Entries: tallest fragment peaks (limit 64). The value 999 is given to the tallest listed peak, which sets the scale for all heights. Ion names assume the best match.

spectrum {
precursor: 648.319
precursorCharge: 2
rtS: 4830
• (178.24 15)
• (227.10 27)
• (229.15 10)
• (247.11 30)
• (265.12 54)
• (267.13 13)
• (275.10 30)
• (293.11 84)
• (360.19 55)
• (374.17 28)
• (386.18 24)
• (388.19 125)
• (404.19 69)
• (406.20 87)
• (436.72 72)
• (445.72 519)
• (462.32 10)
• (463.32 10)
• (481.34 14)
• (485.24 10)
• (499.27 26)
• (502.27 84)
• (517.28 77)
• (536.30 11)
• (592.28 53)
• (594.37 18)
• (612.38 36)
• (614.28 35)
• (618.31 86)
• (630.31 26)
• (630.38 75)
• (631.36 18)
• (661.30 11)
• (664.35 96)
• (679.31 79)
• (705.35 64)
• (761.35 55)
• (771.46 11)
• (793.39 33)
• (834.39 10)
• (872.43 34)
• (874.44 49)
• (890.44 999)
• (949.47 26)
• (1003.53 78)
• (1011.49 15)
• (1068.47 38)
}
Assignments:
890.44: y7
445.72: y7^2
388.19: b3-18
664.35: y5
406.20: b3
502.27: y8^2
293.11: b2
1003.53: y8
517.28: y4
436.72: y7-18^2
404.19: y3
761.35: b6-18
265.12: a2
874.44: b7-18
614.28: b5-18
872.43: y7-18
793.39: y6
275.10: b2-18
374.17: internal PEF
227.10: internal PE
499.27: y4-18
386.18: y3-18
1011.49: b8-18
267.13: y2
485.24: b4-18
Proposed peptide: EYLPEFLHTF, probability 0.99
Chemical formula: C64H86N12O17
Cleavages seen: 7 of 9
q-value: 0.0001
Protein: ATP-binding cassette sub-family A member 13 (ABCA13, Q86UQ4)
Measured neutral mass: 1294.623 Da

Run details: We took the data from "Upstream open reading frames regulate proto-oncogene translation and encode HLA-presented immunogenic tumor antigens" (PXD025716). The sample under study is from Homo sapiens. Sample details: material: CD34-enriched hematopoietic progenitor cells from mobilized blood; clinical group: benign (no hematological malignancy); extract: HLA class I peptides (W6/32 immunoaffinity); method: nano-LC-MS/MS, Orbitrap Fusion Lumos, CID, positive. No digest: the peptides were measured without adding a protease. The fragments were produced by CID.